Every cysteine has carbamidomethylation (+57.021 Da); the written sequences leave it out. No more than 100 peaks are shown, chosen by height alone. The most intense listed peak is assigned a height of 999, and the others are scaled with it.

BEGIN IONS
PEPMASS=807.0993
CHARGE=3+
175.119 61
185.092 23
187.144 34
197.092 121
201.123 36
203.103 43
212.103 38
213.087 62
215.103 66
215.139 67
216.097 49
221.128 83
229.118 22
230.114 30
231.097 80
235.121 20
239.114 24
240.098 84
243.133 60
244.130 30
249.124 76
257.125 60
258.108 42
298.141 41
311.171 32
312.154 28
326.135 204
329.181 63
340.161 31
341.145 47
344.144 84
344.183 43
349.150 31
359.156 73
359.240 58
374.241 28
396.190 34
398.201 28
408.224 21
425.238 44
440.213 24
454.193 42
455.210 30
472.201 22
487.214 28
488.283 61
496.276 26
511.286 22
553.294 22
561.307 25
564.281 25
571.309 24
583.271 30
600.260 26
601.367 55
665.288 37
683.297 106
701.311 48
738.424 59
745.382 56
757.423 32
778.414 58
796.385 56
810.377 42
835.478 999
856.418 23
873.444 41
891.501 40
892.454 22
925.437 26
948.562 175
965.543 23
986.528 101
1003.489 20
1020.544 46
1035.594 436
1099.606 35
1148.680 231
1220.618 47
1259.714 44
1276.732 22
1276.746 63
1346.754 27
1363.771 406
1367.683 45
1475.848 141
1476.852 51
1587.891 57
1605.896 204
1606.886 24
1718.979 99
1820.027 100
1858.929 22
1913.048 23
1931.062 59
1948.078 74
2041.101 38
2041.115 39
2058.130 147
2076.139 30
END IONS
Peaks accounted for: 175.119 [y1], 359.240 [y3], 488.283 [y4], 601.367 [y5], 738.424 [y6], 835.478 [y7], 948.562 [y8], 1035.594 [y9], 1148.680 [y10], 1276.732 [y11], 1363.771 [y12], 1605.896 [y14], 1718.979 [y15], 1820.027 [y16], 1948.078 [y17], 2076.139 [y18], 215.103 [b2], 344.144 [b3], 472.201 [b4], 600.260 [b5], 701.311 [b6], 1259.714 [y11-NH3], 1346.754 [y12-NH3], 1587.891 [y14-H2O], 1931.062 [y17-NH3], 965.543 [y17-H2O++], 2058.130 [y18-H2O], 197.092 [b2-H2O], 326.135 [b3-H2O], 454.193 [b4-H2O], 683.297 [b6-H2O], 796.385 [b7-H2O], 187.144 [internal-TI-CO], 201.123 [internal-IS], 203.103 [internal-TE-CO], 212.103 [internal-QT-H2O], 213.087 [internal-TE-H2O], 215.139 [internal-TI], 216.097 [internal-SQ], 230.114 [internal-QT], 231.097 [internal-TE], 235.121 [internal-PH], 240.098 [internal-EQ-H2O], 243.133 [internal-IE], 257.125 [internal-QQ], 258.108 [internal-EQ], 311.171 [internal-ISQ-H2O], 329.181 [internal-ISQ], 341.145 [internal-TEQ-H2O], 344.183 [internal-TIE], 359.156 [internal-TEQ], 487.214 [internal-TEQQ], 1606.886 [y14 iso1]
Suggested sequence: (ac)-ATEQQTIEISQLSLPHLEALR, near certain, 99%
Modifications: acetylation on the N-terminus
Calculated monoisotopic mass: 2418.2755 Da
Precursor error: +0.3 ppm
Intensity explained: 74%
Cleavages seen: 17 of 20
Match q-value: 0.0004
Species: Nematostella vectensis

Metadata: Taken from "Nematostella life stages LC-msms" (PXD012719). The analysed material came from Nematostella vectensis. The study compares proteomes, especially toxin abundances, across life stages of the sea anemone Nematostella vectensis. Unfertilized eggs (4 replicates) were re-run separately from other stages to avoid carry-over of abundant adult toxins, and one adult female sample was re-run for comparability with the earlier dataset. The sample was digested using trypsin. The data come from Q Exactive. Peaks come from MaxQuant's processed lists, in which most multiply charged fragments are given as 1+.